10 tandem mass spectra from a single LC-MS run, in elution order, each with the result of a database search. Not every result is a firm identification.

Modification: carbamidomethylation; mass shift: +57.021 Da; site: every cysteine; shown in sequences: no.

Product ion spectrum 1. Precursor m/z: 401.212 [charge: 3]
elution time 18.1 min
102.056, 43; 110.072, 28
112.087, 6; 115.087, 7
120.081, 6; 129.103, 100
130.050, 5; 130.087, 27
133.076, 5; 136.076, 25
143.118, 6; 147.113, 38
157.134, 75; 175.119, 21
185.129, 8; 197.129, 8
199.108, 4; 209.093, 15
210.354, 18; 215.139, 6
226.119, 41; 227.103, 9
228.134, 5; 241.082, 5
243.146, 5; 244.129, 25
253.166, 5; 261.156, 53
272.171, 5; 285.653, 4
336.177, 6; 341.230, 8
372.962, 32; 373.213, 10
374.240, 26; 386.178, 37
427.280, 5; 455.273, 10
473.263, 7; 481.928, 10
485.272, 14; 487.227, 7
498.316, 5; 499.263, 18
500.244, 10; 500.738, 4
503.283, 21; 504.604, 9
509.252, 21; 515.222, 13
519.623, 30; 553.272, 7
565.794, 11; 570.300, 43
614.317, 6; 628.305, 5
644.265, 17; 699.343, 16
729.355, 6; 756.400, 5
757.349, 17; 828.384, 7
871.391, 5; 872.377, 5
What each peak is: 147.113 -> y_1 +K | 261.156 -> y_2 +N | 374.240 -> y_3 +I | 503.283 -> y_4 +E | 129.103 -> y_1-H2O | 130.087 -> y_1-NH3 | 243.146 -> y_2-H2O | 244.129 -> y_2-NH3 | 485.272 -> y_4-H2O | 102.056 -> Imm-E
Match: CVSGPVVEINK
Confidence in the match: leaning
Precursor neutral mass: 1200.614 Da

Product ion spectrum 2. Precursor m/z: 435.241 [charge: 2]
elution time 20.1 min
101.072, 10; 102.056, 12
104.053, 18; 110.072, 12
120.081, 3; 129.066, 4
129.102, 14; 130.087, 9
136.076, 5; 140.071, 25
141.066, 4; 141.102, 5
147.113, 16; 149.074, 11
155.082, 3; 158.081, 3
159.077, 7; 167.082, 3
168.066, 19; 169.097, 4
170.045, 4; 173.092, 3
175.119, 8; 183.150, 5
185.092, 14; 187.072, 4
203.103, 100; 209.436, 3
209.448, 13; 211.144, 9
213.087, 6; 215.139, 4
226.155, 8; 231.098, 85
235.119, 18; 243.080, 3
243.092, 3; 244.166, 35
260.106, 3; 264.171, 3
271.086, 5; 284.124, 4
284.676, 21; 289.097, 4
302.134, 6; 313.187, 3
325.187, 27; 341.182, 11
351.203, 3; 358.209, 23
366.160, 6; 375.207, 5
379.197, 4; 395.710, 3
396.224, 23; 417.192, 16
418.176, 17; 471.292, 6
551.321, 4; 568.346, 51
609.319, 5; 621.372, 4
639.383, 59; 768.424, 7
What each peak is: no assignments
Match: no confident match
Precursor neutral mass: 868.467 Da

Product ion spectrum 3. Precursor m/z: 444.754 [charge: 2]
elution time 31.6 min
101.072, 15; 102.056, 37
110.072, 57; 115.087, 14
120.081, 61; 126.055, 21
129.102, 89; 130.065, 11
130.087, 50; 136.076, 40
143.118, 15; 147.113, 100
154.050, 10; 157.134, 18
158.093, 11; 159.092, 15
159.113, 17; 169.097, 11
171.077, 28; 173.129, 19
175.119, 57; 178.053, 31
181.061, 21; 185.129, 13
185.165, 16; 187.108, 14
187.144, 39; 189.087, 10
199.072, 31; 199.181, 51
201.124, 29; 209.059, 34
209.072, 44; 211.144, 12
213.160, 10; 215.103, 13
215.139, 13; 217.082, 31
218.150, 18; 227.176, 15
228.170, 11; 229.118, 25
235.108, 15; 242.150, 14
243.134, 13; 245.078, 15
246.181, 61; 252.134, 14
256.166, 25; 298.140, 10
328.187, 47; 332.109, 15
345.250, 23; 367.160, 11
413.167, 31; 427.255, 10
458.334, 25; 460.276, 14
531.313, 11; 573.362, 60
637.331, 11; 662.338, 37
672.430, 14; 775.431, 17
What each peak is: 147.113 -> y_1 +K | 246.181 -> y_2 +V | 345.250 -> y_3 +V | 458.334 -> y_4 +L | 573.362 -> y_5 +D | 672.430 -> y_6 +V | 217.082 -> b_2 +ES | 129.102 -> y_1-H2O | 130.087 -> y_1-NH3 | 228.170 -> y_2-H2O | 199.072 -> b_2-H2O | 298.140 -> b_3-H2O | 413.167 -> b_4-H2O | 102.056 -> a_1 | 189.087 -> a_2 | 328.187 -> internal VDL | 427.255 -> internal VDLV
Match: ESVDLVVK
Confidence in the match: fairly confident
Modifications: none
Formula: C39H69N9O14
Backbone bonds with an ion: 6 of 7
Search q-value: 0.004
Precursor neutral mass: 887.493 Da

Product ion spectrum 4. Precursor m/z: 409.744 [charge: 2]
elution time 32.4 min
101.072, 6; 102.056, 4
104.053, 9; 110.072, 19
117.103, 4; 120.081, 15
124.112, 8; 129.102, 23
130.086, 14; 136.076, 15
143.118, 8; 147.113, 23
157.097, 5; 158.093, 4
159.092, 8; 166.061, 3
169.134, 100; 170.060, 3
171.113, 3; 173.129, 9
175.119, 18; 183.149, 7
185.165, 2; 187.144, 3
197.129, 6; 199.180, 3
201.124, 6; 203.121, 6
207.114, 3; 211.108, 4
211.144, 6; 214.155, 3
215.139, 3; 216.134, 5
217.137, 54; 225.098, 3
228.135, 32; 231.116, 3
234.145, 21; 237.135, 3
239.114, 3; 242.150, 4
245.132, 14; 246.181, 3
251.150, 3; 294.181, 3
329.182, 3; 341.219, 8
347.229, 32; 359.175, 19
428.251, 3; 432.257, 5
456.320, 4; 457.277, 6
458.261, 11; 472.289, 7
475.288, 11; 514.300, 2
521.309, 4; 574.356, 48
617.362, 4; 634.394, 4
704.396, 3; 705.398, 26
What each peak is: 147.113 -> y_1 +K | 234.145 -> y_2 +S | 347.229 -> y_3 +L | 475.288 -> y_4 +Q | 574.356 -> y_5 +V | 705.398 -> y_6 +M | 245.132 -> b_2 +LM | 129.102 -> y_1-H2O | 130.086 -> y_1-NH3 | 216.134 -> y_2-H2O | 457.277 -> y_4-H2O | 458.261 -> y_4-NH3 | 217.137 -> a_2 | 329.182 -> internal QLS | 341.219 -> internal VQL | 359.175 -> internal MVQ | 428.251 -> internal VQLS | 101.072 -> Imm-Q | 104.053 -> Imm-M
Match: LMVQLSK
Confidence in the match: confident
Modifications: none
Formula: C36H67N9O10S
Backbone bonds with an ion: 6 of 6
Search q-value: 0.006
Precursor neutral mass: 817.473 Da

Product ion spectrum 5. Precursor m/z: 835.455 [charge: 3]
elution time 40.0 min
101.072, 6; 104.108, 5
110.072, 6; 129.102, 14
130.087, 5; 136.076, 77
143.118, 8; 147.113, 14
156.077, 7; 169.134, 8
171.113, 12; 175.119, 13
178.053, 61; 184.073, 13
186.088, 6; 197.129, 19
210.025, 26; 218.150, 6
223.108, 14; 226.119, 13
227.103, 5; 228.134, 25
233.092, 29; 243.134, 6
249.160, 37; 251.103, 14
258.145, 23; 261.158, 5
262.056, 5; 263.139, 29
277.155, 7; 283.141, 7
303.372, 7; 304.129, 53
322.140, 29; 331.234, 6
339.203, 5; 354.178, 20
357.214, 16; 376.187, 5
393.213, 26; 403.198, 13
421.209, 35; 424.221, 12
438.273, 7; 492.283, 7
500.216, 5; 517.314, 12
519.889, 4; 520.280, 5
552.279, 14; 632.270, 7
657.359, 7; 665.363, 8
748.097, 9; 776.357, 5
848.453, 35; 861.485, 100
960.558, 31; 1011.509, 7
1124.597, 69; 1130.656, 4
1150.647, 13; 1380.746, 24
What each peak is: no assignments
Match: unidentified
Precursor neutral mass: 2503.343 Da

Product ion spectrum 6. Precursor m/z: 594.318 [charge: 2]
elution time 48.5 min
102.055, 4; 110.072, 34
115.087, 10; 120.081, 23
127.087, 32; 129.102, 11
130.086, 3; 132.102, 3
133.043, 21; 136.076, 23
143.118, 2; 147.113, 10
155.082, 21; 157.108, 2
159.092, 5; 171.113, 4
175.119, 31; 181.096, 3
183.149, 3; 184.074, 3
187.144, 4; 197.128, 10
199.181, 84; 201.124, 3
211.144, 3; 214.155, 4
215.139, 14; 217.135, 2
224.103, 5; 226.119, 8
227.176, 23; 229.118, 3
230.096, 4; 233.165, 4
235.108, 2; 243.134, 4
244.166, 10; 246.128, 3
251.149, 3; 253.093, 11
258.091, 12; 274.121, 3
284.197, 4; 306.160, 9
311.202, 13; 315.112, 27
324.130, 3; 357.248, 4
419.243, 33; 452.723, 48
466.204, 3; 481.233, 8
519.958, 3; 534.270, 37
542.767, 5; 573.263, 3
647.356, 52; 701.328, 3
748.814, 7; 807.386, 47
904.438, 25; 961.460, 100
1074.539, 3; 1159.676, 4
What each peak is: 175.119 -> y_1 +R | 306.160 -> y_2 +M | 419.243 -> y_3 +I | 534.270 -> y_4 +D | 647.356 -> y_5 +L | 807.386 -> y_6 +C | 904.438 -> y_7 +P | 452.723 -> y_7^2 | 961.460 -> y_8 +G | 481.233 -> y_8^2 | 1074.539 -> y_9 +L | 227.176 -> b_2 +LL | 284.197 -> b_3 +G | 157.108 -> y_1-H2O | 199.181 -> a_2 | 127.087 -> internal GP-CO | 143.118 -> internal LG-CO | 155.082 -> internal GP | 171.113 -> internal LG | 201.124 -> internal LD-CO | 229.118 -> internal LD | 230.096 -> internal PC-CO | 246.128 -> internal CL-CO | 258.091 -> internal PC | 274.121 -> internal CL | 315.112 -> internal GPC | 133.043 -> Imm-C(cam)
Match: LLGPCLDIMR
Confidence in the match: confident
Modifications: only the fixed ones
Formula: C51H90N14O14S2
Backbone bonds with an ion: 9 of 9
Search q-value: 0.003
Precursor neutral mass: 1186.621 Da

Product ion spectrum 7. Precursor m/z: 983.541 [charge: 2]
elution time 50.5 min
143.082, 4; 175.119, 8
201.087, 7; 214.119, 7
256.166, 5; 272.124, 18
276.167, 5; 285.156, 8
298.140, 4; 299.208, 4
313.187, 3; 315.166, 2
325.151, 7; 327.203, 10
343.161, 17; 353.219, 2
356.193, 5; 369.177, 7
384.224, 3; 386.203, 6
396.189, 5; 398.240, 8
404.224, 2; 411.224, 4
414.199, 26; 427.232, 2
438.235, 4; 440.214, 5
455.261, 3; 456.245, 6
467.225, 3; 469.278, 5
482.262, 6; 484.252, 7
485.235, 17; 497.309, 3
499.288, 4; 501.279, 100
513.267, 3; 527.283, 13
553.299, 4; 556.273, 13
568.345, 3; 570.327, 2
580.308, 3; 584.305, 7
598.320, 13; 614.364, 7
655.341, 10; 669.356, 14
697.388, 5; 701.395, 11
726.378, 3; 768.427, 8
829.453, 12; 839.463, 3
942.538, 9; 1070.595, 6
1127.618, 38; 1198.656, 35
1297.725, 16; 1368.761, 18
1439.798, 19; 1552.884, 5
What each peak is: 175.119 -> y_1 +R | 942.538 -> y_10 | 1070.595 -> y_11 +Q | 1198.656 -> y_12 +Q | 1368.761 -> y_14 +LG | 485.235 -> b_5 | 598.320 -> b_6 +L | 768.427 -> b_8 +LG | 467.225 -> b_5-H2O | 580.308 -> b_6-H2O | 570.327 -> a_6 | 427.232 -> internal LGQQ
Match: IGGEQLLGQQAGGEAVALVR
Confidence in the match: fairly confident
Modifications: none
Formula: C84H144N26O28
Backbone bonds with an ion: 6 of 19
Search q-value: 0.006
From protein: Arf-GAP domain-containing protein (A0A1I8H0E5)
Precursor neutral mass: 1965.067 Da

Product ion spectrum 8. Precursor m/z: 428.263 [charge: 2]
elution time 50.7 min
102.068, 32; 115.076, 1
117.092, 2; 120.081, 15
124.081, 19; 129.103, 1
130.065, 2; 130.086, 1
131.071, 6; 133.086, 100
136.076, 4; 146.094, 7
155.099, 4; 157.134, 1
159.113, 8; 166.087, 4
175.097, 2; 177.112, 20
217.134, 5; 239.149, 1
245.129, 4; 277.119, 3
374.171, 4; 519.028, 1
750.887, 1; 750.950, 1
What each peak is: no assignments
Match: none found
Precursor neutral mass: 854.511 Da

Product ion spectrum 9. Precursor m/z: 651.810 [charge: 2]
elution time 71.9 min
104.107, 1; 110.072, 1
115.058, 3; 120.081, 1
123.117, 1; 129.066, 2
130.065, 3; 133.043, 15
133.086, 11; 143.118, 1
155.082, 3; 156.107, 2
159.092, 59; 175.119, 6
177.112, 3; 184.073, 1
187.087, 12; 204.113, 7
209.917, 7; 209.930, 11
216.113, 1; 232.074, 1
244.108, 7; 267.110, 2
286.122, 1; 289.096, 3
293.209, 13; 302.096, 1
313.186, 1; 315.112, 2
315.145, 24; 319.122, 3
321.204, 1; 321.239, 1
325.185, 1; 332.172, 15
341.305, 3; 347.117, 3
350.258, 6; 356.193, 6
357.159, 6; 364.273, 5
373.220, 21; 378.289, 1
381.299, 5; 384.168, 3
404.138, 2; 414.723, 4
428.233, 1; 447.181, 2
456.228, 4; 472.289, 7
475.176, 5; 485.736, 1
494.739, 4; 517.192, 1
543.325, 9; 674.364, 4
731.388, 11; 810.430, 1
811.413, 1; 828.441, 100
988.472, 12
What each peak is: no assignments
Match: no confident match
Precursor neutral mass: 1301.605 Da

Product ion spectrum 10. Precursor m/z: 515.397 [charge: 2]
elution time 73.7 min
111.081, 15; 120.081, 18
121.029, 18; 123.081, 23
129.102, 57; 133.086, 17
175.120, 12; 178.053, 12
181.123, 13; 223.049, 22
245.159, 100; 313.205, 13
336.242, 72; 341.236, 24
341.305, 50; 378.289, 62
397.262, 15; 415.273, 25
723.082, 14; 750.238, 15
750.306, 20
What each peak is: no assignments
Match: no peptide assigned
Precursor neutral mass: 1028.779 Da

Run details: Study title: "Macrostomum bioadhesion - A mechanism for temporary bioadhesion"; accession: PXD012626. The biological material was derived from Macrostomum lignano. Footprint, tail tissue or PNA pull-down proteins reduced (DTT), alkylated (iodoacetamide), digested with trypsin, chymotrypsin, V8, LysC or LysN, ZipTip C18 cleanup; nano-HPLC C18 column coupled to Q Exactive. Sample details: strain: DV1; material: tail tissue; extract: deglycosylated. The proteins were cleaved with trypsin. Fragmentation by HCD; spectra measured on Q Exactive.